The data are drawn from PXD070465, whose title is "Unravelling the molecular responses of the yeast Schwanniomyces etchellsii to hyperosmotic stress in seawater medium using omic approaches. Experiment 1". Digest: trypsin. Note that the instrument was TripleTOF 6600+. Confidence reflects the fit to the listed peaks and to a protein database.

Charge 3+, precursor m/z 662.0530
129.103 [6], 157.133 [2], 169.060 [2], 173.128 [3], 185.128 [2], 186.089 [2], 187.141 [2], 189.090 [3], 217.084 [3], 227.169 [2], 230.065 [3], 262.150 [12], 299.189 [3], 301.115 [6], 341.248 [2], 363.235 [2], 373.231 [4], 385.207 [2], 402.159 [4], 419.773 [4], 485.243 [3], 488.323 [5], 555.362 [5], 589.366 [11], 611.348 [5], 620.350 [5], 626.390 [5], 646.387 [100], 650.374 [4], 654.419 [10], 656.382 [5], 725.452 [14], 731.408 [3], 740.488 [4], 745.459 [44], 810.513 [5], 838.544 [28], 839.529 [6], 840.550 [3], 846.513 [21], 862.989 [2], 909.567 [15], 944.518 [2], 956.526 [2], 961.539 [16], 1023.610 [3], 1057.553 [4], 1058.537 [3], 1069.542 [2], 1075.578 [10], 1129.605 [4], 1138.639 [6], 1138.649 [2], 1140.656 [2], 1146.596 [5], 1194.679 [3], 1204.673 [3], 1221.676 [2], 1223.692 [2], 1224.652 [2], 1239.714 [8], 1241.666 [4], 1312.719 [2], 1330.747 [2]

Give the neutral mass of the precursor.
That works out to 1983.137 Da: (m/z − 1.00728) × 3.

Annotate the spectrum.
{"262.150": "y(2)", "488.323": "y(4)", "589.366": "y(5)", "646.387": "y(6)", "745.459": "y(7)", "373.231": "y(7)++", "846.513": "y(8)", "961.539": "y(9)", "1075.578": "y(10)", "1146.596": "y(11)", "1330.747": "y(13)", "341.248": "b(3)", "654.419": "b(6)", "725.452": "b(7)", "363.235": "b(7)++", "838.544": "b(8)", "419.773": "b(8)++", "909.567": "b(9)", "1023.610": "b(10)", "1138.649": "b(11)", "1239.714": "b(12)", "620.350": "b(12)++", "944.518": "y(9)-NH3", "1057.553": "y(10)-H2O", "1058.537": "y(10)-NH3", "1129.605": "y(11)-NH3", "1241.666": "y(12)-H2O", "1312.719": "y(13)-H2O", "862.989": "y(17)-H2O++", "1221.676": "b(12)-H2O", "611.348": "b(12)-H2O++", "656.382": "precursor-NH3+++", "157.133": "int AL-CO", "185.128": "int AL", "186.089": "int AN", "301.115": "int AND", "385.207": "int DVVA", "402.159": "int ANDT"}

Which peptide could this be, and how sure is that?
* LKVDVVALANDTVGTLLSR (very strong, 99%)

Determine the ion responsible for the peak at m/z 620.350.
Identity of m/z 620.350: b(12)++ - the first 12 residues (LKVDVVALANDT), charge 2+.